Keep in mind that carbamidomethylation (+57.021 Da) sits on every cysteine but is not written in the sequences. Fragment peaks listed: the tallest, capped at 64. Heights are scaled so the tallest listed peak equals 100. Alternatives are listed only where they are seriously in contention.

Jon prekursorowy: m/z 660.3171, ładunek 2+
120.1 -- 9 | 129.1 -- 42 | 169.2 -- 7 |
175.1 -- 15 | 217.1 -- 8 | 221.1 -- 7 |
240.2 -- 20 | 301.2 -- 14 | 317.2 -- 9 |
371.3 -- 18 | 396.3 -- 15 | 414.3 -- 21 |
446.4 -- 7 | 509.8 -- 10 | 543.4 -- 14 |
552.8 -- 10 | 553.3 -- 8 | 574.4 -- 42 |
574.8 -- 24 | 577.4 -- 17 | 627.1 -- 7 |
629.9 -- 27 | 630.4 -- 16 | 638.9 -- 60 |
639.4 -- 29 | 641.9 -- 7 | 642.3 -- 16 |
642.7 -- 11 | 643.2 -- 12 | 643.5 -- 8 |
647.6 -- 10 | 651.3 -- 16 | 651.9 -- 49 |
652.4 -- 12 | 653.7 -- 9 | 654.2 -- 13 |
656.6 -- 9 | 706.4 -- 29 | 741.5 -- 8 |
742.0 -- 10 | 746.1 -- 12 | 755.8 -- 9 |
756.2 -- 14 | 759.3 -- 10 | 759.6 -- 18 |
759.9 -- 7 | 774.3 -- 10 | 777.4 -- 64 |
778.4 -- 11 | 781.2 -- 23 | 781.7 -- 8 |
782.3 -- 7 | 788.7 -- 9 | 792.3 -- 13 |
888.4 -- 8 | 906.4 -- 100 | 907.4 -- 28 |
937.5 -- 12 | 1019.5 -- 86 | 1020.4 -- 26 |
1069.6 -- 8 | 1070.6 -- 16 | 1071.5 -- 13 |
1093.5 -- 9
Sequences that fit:
- [Carbamyl]-EKLEAEMEAAR (moderate)
Marked peaks:
120.1 -- 9 ? | 129.1 -- 42 ? | 169.2 -- 7 ? |
175.1 -- 15 y1 | 217.1 -- 8 ? | 221.1 -- 7 ? |
240.2 -- 20 ? | 301.2 -- 14 b2 | 317.2 -- 9 y3 |
371.3 -- 18 ? | 396.3 -- 15 b3-H2O | 414.3 -- 21 b3 |
446.4 -- 7 y4 | 509.8 -- 10 ? | 543.4 -- 14 b4 |
552.8 -- 10 ? | 553.3 -- 8 ? | 574.4 -- 42 y10++ |
574.8 -- 24 ? | 577.4 -- 17 y5 | 627.1 -- 7 ? |
629.9 -- 27 ? | 630.4 -- 16 ? | 638.9 -- 60 ? |
639.4 -- 29 ? | 641.9 -- 7 ? | 642.3 -- 16 ? |
642.7 -- 11 ? | 643.2 -- 12 ? | 643.5 -- 8 ? |
647.6 -- 10 ? | 651.3 -- 16 precursor-H2O++ | 651.9 -- 49 ? |
652.4 -- 12 ? | 653.7 -- 9 ? | 654.2 -- 13 ? |
656.6 -- 9 ? | 706.4 -- 29 y6 | 741.5 -- 8 ? |
742.0 -- 10 ? | 746.1 -- 12 ? | 755.8 -- 9 ? |
756.2 -- 14 ? | 759.3 -- 10 ? | 759.6 -- 18 ? |
759.9 -- 7 ? | 774.3 -- 10 ? | 777.4 -- 64 y7 |
778.4 -- 11 y7 isotope | 781.2 -- 23 ? | 781.7 -- 8 ? |
782.3 -- 7 ? | 788.7 -- 9 ? | 792.3 -- 13 ? |
888.4 -- 8 y8-H2O | 906.4 -- 100 y8 | 907.4 -- 28 y8 isotope |
937.5 -- 12 ? | 1019.5 -- 86 y9 | 1020.4 -- 26 y9 isotope |
1069.6 -- 8 ? | 1070.6 -- 16 ? | 1071.5 -- 13 ? |
1093.5 -- 9 ?

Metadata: The specimen is from Homo sapiens. Proteins were subjected to digestion with trypsin. MS/MS on Orbitrap Fusion Lumos, fragmentation by HCD. Low-resolution MS/MS; allow 0.5 m/z on fragment masses.